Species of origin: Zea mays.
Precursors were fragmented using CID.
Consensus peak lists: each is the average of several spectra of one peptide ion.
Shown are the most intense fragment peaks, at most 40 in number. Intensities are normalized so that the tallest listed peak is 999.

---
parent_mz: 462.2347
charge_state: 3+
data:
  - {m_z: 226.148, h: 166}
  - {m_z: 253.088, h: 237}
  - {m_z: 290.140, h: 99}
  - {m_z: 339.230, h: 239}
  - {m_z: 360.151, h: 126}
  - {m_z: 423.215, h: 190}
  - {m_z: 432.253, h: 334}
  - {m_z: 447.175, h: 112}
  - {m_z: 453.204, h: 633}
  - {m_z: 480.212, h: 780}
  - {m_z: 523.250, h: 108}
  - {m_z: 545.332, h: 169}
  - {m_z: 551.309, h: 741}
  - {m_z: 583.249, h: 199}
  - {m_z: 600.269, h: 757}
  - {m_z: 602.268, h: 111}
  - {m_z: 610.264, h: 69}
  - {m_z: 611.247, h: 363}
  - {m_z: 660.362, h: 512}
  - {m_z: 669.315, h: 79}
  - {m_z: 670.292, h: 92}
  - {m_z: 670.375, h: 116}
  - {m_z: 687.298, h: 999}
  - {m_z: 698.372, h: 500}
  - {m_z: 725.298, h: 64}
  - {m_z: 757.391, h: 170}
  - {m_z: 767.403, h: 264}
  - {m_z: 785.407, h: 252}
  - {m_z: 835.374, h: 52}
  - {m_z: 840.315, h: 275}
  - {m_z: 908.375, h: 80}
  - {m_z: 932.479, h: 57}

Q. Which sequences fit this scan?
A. KPIPDFSFYDR
Estimated confidence: 99%
Alternatives: none

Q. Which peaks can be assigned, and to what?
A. {"y2": 290.140, "y3": 453.204, "y4": 600.269, "y5": 687.298, "b2": 226.148, "b3": 339.230, "b5": 551.309, "b6": 698.372, "b7": 785.407, "b8": 932.479, "y4-NH3": 583.249, "b7-H2O": 767.403, "a6": 670.375, "internal PDF": 360.151, "internal PIPD": 423.215, "internal PDFS": 447.175}

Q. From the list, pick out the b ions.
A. b2, b3, b5, b6, b7 and b8.

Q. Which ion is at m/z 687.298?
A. m/z 687.298 is labelled y5, which refers to the last 5 residues (SFYDR), charge 1+.

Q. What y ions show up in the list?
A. y2, y3, y4 and y5.

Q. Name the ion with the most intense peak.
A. The identity of the m/z 687.298 peak is y5: the last 5 residues (SFYDR), charge 1+.